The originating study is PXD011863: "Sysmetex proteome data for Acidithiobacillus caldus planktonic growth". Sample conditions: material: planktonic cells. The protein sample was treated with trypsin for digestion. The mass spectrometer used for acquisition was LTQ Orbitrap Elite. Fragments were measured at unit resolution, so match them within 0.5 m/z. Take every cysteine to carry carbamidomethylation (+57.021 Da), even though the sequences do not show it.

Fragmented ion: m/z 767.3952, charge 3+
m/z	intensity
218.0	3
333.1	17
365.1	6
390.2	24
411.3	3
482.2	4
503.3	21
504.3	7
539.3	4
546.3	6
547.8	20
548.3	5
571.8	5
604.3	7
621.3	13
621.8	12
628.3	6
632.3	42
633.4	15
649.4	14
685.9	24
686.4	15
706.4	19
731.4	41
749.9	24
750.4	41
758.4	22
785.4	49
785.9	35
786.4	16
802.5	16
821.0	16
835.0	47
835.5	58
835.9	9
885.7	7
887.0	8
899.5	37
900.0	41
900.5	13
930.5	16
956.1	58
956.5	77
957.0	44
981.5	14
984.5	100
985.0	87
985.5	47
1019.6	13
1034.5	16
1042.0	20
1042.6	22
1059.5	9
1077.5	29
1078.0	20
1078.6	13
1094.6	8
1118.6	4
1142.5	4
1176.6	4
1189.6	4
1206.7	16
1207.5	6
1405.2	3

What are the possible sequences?
1) HQVPPFFQIFEQAVELGDAK: 99%

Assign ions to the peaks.
984.5 (b17++); 956.1 (b16++); 785.4 (b13++); 835.0 (b14++); 632.3 (y6); 731.4 (y7); 750.4 (b12++); 899.5 (b15++); 390.2 (y4); 685.9 (b11++); 503.3 (y5); 1078.0 (b19++); 1042.0 (b18++); 547.8 (b9++); 706.4 (b6); 333.1 (y3); 1206.7 (y11); 802.5 (y8); 930.5 (y9); 633.4 (y6 iso1); 981.5 (b8); 621.3 (b10++); 1059.5 (y10); 1094.6 (b9); 604.3 (y11++); 504.3 (y5 iso1); 1207.5 (y11 iso1); 365.1 (b3); 1189.6 (y11-NH3); 218.0 (y2)